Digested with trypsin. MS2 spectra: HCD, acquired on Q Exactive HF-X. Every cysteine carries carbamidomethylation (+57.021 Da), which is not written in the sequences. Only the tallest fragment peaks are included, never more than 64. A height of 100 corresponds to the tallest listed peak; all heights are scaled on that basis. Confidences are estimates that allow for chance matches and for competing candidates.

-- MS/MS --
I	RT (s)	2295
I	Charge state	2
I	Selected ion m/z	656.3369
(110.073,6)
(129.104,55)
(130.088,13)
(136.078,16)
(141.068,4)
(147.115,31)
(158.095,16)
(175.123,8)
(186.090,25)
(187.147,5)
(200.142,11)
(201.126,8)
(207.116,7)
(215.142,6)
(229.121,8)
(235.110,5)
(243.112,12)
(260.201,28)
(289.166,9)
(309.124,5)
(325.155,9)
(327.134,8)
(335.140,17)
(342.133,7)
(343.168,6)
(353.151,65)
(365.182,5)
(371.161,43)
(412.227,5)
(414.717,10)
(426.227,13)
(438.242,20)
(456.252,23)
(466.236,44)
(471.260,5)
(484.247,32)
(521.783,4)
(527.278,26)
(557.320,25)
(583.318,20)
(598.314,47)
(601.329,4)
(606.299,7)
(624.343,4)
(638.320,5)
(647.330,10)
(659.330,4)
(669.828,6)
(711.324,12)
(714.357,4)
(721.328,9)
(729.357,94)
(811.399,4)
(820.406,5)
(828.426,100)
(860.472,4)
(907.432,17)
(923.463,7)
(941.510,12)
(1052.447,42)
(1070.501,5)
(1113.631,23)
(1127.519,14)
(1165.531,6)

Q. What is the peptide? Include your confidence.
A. [Gln->pyro-Glu]-QGTTIVMATHNR
Confidence: secure

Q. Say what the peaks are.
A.
175.123 → y1 +R
289.166 → y2 +N
426.227 → y3 +H
527.278 → y4 +T
598.314 → y5 +A
729.357 → y6 +M
365.182 → y6++
828.426 → y7 +V
414.717 → y7++
941.510 → y8 +I
471.260 → y8++
521.783 → y9++ +T
371.161 → b4
484.247 → b5 +I
583.318 → b6 +V
714.357 → b7 +M
158.095 → y1-NH3
811.399 → y7-NH3
353.151 → b4-H2O
466.236 → b5-H2O
141.068 → a2
343.168 → a4
456.252 → a5
647.330 → precursor-H2O++
187.147 → internal-TI-CO
215.142 → internal-TI
110.073 → imm(H)
Further peaks fit a co-eluting peptide: NAGYSVDGAMAEK (2+), giving y1 147.115, b2 186.090, b3 243.112, y6 606.299, y7 721.328, y9 907.432, y10 1070.501, y11 1127.519